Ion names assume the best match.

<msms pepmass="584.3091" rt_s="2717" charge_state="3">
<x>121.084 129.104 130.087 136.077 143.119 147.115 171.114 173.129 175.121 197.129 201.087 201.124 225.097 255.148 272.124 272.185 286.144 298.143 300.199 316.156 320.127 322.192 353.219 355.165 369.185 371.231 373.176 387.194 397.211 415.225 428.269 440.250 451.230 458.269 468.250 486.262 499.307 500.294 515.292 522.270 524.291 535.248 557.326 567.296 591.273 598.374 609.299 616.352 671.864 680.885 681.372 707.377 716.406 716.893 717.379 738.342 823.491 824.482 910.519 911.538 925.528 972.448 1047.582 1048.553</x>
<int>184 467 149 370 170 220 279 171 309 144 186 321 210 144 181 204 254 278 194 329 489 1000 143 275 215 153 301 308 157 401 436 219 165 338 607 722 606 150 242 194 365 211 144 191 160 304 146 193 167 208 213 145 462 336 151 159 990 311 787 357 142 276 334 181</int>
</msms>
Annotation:
175.12 → y(1)
255.15 → y(2)-NH3
320.13 → b(3)
322.19 → int AIH
428.27 → y(4)
499.31 → y(5)
515.29 → y(10)-H2O++
524.29 → y(10)++
598.37 → y(6)
616.35 → y(12)++
671.86 → y(13)-H2O++
680.89 → y(13)++
707.38 → y(14)-H2O++
716.41 → y(14)++
823.49 → y(8)
910.52 → y(9)
1047.58 → y(10)
Possible identities:
* DGFAEAIHSPQVAGVPR (99%)
Calculated mass: 1749.8798 Da | Explained intensity: 38% | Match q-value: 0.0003 | Peptide ends: one end was not made by the enzyme | Stretches of unproven order: D1-F3, A6-I7, P10-Q11, G14-P16

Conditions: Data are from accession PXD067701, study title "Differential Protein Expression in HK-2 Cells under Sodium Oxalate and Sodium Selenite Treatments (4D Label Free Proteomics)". The biological material was derived from Homo sapiens. Experimental condition: strain: HK-2; material: cells. Peptides were generated by digestion with trypsin. Spectra from Q Exactive, fragmentation method HCD.